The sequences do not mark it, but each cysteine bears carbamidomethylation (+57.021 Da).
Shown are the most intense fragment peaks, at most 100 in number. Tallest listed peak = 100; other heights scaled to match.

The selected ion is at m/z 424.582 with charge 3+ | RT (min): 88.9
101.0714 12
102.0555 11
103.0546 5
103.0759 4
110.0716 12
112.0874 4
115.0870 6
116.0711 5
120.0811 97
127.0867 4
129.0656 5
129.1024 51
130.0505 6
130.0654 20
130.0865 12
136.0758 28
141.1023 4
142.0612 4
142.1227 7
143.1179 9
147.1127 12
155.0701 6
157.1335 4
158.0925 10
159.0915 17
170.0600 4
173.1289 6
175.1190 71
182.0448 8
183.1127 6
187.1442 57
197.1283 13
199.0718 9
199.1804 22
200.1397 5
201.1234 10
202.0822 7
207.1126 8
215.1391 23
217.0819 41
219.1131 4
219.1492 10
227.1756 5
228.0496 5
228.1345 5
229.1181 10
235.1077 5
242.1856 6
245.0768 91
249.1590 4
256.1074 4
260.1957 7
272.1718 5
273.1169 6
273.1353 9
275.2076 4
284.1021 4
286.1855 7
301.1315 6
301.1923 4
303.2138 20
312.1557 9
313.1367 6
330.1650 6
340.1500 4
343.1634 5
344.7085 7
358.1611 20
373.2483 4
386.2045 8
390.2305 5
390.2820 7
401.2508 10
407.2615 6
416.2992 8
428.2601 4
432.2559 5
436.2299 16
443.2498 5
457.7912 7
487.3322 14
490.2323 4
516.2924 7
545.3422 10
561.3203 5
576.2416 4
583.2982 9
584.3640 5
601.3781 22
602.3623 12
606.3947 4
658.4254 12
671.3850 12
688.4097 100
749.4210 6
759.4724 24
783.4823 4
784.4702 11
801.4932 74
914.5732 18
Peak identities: y1 +R at 175.1190, y2 +K at 303.2138, y3 +L at 416.2992, y4 +A at 487.3322, y5 +N at 601.3781, y5++ at 301.1923, y6 +S at 688.4097, y6++ at 344.7085, y7 +L at 801.4932, y7++ at 401.2508, y8 +I at 914.5732, y8++ at 457.7912, b2 +IN(deam) at 229.1181, b3 +E at 358.1611, y1-NH3 at 158.0925, y2-NH3 at 286.1855, y3-NH3++ at 200.1397, y6-NH3 at 671.3850, y7-H2O at 783.4823, y7-NH3 at 784.4702, b3-H2O at 340.1500, a2 at 201.1234, a3 at 330.1650, internal SNA at 273.1169, internal LSNA at 386.2045, internal EILS at 443.2498, imm. E at 102.0555, imm. R-NH3 at 112.0874
Proposed sequence: IN(deam)EILSNALKR (prob. 99%)
PTMs: deamidation on N2; Molecular formula: C55H98N16O18; Theoretical neutral mass: 1270.7245 Da; Explained intensity: 36%; Bond coverage: 9 of 10; Source protein: Heterogeneous nuclear ribonucleoprotein M (HNRNPM, P52272); Protein positions: 372-382; Species: Homo sapiens; Neutral mass: 1270.724 Da; Stretches of unproven order: I1-N2

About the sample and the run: The specimen is from Homo sapiens. Sample conditions: material: peripheral blood mononuclear cells; treatment: untreated control; extract: nuclear proteins; method: Q Exactive LC-MS/MS. Digestion enzyme: trypsin. The data were collected using HCD fragmentation.